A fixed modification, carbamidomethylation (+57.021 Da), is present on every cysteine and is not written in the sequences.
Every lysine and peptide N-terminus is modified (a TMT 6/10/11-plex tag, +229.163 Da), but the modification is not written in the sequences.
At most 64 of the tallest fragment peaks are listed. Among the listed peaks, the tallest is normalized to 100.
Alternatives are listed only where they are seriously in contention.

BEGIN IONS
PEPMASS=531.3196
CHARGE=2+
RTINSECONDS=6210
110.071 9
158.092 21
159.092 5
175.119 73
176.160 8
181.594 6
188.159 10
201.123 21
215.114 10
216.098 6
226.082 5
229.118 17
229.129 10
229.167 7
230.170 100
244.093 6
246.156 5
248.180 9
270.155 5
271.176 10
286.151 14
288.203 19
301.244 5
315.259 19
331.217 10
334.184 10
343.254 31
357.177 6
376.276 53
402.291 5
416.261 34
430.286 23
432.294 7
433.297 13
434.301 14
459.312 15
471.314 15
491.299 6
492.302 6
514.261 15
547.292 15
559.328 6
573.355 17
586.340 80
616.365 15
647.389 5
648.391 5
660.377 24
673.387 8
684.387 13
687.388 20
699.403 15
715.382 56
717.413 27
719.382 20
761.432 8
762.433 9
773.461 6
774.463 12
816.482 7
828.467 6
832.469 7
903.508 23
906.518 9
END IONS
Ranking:
1) LSWTVAR (very strong)
PTMs: only the fixed ones
Monoisotopic mass: 1060.6232 Da
Intensity explained: 35%
Neutral mass: 1060.625 Da
Order not shown by the fragments: none
What each peak is:
230.170 whole tag
175.119 y1
343.254 b1
717.413 b4
430.286 b2
158.092 y1-NH3
719.382 y6
315.259 a1
699.403 b4-H2O
616.365 b3
229.129 y2-NH3
816.482 b5
159.092 imm. W
402.291 a2
246.156 y2

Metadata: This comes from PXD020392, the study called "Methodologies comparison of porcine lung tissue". Species: Sus scrofa domesticus. Sample details: material: lung tissue; tmt mix: control and hydrogen sulfide inhalation lung samples; fraction: fraction 4. The enzyme used for digestion was trypsin. How were the spectra acquired? On Orbitrap Fusion Lumos, using HCD.